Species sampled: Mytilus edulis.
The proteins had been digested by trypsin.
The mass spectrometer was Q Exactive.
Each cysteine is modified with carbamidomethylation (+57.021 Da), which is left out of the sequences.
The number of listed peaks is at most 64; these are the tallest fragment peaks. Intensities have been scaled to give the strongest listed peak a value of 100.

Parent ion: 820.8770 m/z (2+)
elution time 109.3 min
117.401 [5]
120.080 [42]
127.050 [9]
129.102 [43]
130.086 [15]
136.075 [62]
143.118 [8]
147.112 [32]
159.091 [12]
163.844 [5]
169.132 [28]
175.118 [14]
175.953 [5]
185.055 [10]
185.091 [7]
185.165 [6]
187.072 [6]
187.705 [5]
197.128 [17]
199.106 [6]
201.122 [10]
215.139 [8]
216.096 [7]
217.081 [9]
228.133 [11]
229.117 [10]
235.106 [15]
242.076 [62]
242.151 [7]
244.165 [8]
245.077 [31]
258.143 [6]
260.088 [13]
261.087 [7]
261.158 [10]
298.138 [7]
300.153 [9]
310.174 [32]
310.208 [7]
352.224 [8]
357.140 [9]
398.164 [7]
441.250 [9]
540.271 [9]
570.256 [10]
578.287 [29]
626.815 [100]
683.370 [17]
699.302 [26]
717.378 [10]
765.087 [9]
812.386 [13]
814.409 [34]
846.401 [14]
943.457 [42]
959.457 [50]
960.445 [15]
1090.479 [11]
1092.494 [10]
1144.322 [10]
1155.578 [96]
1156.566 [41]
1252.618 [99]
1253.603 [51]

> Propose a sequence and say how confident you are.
{"GSDEPPVFLEMEYK": 0.99}

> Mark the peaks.
120.080 imm F, 127.050 b(2)-H2O, 129.102 y(1)-H2O, 130.086 y(1)-NH3, 136.075 imm Y, 147.112 y(1), 169.132 int PV-CO, 197.128 int PV, 217.081 int DE-CO, 242.076 b(3)-H2O, 245.077 int DE, 260.088 b(3), 261.087 int EM, 261.158 int FL, 310.174 y(2), 441.250 int PPVF, 570.256 y(4), 578.287 y(9)²⁺, 626.815 y(10)²⁺, 683.370 int PPVFLE, 699.302 y(5), 812.386 y(6), 959.457 y(7), 1155.578 y(9), 1252.618 y(10)

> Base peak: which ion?
m/z 626.815 is assigned as y(10)²⁺, that is, the last 10 residues (PPVFLEMEYK), charge 2+.

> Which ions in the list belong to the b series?
b3.

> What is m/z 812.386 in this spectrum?
Assignment for m/z 812.386: y(6), i.e. the last 6 residues (LEMEYK), charge 1+.

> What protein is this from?
Cytosol aminopeptidase (MEDL_52627, A0A8S3U8W7), residues 260 to 273.